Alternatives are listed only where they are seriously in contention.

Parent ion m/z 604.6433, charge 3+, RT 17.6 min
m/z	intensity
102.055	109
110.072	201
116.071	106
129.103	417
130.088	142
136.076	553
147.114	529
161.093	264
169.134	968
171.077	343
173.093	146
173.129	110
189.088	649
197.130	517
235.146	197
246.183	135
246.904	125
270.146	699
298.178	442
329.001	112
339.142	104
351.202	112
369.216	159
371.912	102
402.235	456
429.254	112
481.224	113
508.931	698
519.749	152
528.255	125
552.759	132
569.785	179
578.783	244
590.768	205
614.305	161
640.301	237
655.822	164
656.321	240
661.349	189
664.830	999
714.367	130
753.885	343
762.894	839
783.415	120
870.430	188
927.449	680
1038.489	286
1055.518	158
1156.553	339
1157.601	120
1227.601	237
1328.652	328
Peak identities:
  147.114 y_1 +K
  246.183 y_2 +V
  173.129 y_3^2 +V
  783.415 y_7
  870.430 y_8 +S
  927.449 y_9 +G
  1055.518 y_10 +Q
  528.255 y_10^2
  1156.553 y_11 +T
  578.783 y_11^2
  1227.601 y_12 +A
  614.305 y_12^2
  1328.652 y_13 +T
  664.830 y_13^2
  714.367 y_14^2 +V
  762.894 y_15^2 +P
  508.931 y_15^3
  189.088 b_2 +TS
  129.103 y_1-H2O
  130.088 y_1-NH3
  1038.489 y_10-NH3
  519.749 y_10-NH3^2
  569.785 y_11-H2O^2
  655.822 y_13-H2O^2
  656.321 y_13-NH3^2
  753.885 y_15-H2O^2
  171.077 b_2-H2O
  270.146 b_3-H2O
  161.093 a_2
  169.134 int. VP-CO
  173.093 int. TA
  197.130 int. VP
  298.178 int. PVT
  339.142 int. GSGH
  369.216 int. PVTA
  102.055 Imm-E
  110.072 Imm-H
Proposed sequence: TSVPVTATQGSGHEDVVK
P(correct): 99%
Molecular formula: C76H126N22O29
Share of listed intensity explained: 81%
Bonds covered: 13 of 17
Organism: Saccharomyces cerevisiae
Residues whose order the peaks leave open: T1-S2, G12-D15

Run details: Source organism: Saccharomyces cerevisiae. Recorded for this sample: material: mitochondria; method: Orbitrap Exploris 480, DDA positive mode. Proteolysis was carried out with trypsin.